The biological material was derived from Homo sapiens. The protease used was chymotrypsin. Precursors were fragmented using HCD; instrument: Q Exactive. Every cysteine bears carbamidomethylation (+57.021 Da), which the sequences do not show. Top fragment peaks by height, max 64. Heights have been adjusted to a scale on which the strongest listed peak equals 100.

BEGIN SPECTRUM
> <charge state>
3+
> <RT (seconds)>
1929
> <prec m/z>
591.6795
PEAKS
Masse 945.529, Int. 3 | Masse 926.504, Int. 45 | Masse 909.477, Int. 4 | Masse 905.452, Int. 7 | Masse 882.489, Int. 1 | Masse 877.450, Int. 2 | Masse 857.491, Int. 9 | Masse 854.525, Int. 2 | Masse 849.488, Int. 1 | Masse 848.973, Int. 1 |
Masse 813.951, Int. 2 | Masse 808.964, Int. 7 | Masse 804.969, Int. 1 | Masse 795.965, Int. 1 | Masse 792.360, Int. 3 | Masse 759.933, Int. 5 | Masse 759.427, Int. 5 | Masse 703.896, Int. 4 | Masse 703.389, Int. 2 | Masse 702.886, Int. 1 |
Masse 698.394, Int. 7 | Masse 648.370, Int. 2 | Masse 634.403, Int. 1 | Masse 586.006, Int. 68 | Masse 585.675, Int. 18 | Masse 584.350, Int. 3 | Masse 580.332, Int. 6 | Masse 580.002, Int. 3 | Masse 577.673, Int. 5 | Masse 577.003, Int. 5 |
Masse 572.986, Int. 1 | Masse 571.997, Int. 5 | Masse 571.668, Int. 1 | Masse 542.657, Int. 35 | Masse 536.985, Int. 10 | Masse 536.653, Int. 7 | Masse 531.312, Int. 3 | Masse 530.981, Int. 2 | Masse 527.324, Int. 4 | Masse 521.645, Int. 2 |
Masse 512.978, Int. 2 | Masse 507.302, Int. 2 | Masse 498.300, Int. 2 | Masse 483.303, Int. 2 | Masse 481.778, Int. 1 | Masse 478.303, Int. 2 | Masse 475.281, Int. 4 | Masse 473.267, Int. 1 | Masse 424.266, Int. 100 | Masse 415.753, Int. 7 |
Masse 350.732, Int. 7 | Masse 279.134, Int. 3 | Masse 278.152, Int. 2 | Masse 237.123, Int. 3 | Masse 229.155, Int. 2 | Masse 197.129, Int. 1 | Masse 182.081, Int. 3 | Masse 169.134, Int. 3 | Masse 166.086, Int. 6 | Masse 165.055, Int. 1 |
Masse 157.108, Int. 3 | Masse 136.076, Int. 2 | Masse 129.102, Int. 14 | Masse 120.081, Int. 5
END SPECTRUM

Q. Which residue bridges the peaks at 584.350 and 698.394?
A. With a residue mass of 114.043, asparagine (N) matches the gap of 114.044.

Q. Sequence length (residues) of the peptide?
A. Its length is 15 residues.

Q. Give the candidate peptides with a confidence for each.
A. {"RVLNTNIDGRRKIAF": 0.99}

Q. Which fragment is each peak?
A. 166.086 -> y1, 237.123 -> y2, 478.303 -> y4, 634.403 -> y5, 424.266 -> y7++, 481.778 -> y8++, 702.886 -> y12++, 759.427 -> y13++, 808.964 -> y14++, 483.303 -> b4, 584.350 -> b5, 698.394 -> b6, 926.504 -> b8, 648.370 -> b11++, 415.753 -> y7-NH3++, 945.529 -> y8-NH3, 473.267 -> y8-NH3++, 120.081 -> b2-NH3++, 909.477 -> b8-NH3, 703.896 -> b12-NH3++, 795.965 -> b14-NH3++, 585.675 -> precursor-H2O+++, 586.006 -> precursor-NH3+++, 703.389 -> y12++ M+1, 759.933 -> y13++ M+1

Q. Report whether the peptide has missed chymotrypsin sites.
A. The enzyme failed to cut after L3, giving a count of 1.

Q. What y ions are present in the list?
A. y1, y2, y4, y5, y7, y8, y12, y13 and y14.

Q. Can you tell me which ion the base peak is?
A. The ion observed at m/z 424.266 is y7++. It represents the last 7 residues (GRRKIAF), charge 2+.